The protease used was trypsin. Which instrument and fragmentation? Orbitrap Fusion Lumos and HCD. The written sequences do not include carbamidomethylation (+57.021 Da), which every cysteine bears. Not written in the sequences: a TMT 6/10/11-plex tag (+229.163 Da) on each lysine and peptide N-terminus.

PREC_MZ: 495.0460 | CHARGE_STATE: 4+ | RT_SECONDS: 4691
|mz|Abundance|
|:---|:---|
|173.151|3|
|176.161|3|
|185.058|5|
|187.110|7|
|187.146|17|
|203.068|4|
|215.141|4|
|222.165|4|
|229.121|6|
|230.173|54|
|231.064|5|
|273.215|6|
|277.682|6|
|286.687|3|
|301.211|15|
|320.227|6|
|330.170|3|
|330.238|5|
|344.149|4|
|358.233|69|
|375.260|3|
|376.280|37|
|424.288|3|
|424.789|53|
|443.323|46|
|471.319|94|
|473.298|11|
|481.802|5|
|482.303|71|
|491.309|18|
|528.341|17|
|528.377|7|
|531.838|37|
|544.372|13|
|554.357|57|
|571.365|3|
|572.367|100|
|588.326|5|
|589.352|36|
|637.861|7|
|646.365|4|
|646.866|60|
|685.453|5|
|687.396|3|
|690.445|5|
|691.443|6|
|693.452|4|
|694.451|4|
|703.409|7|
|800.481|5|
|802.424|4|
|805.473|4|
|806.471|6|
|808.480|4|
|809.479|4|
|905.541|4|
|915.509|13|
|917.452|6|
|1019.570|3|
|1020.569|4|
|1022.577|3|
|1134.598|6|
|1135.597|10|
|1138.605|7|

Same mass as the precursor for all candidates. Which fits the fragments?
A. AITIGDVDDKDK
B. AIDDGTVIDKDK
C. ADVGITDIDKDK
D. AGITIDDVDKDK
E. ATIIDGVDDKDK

D: AGITIDDVDKDK.

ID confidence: almost certain
Ions assigned:
| m/z | ion |
|---|---|
| 187.15 | int. IT-CO |
| 203.07 | int. DD-CO |
| 215.14 | int. IT |
| 229.12 | int. ID |
| 230.17 | tag ion |
| 231.06 | int. DD |
| 273.22 | a1+ |
| 301.21 | b1+ |
| 330.17 | int. TID |
| 330.24 | a2+ |
| 344.15 | int. IDD |
| 358.23 | b2+ |
| 376.28 | y1+ |
| 424.79 | y3++ |
| 443.32 | a3+ |
| 471.32 | b3+ |
| 473.30 | y2-H2O+ |
| 482.30 | y4++ |
| 491.31 | y2+ |
| 531.84 | y5++ |
| 544.37 | a4+ |
| 554.36 | b4-H2O+ |
| 572.37 | b4+ |
| 588.33 | int. DKD |
| 589.35 | y6++ |
| 637.86 | y7-H2O++ |
| 646.87 | y7++ |
| 685.45 | b5+ |
| 687.40 | int. DVDK |
| 703.41 | y8++ |
| 800.48 | b6+ |
| 915.51 | b7+ |